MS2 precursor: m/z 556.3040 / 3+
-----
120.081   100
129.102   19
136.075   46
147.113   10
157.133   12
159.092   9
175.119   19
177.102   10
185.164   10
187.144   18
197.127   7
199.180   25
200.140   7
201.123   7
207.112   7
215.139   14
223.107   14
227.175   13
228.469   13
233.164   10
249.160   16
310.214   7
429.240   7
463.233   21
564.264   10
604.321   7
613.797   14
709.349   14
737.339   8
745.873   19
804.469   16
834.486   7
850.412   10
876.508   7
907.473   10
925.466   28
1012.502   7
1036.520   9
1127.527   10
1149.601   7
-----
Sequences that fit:
  LTIIVSDPSHCNVLR (fairly high, 90%)
Modifications: none
Calculated mass: 1665.8872 Da
Share of listed intensity explained: 26%
Cleavages seen: 6 of 14
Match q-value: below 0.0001
Protein's organism: Homo sapiens
Observed mass: 1665.890 Da
Order not fixed by the main ion series: L1-T2, S6-D7, P8-H10, C11-L14
Peak labels: 175.119 [y1], 604.321 [y5], 925.466 [y8], 463.233 [y8^2+], 1127.527 [y10], 564.264 [y10^2+], 613.797 [y11^2+], 215.139 [b2], 197.127 [b2-H2O], 310.214 [b3-H2O], 187.144 [a2]

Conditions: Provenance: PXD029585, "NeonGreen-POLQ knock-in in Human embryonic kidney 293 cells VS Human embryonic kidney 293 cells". Organism(s): Homo sapiens. Sample details: strain: HEK-293T; material: nuclear extract; extract: mNeonGreen-Trap immunoprecipitation. Cleaved with trypsin. Tandem mass spectra were obtained on Orbitrap Exploris 480 by means of HCD fragmentation.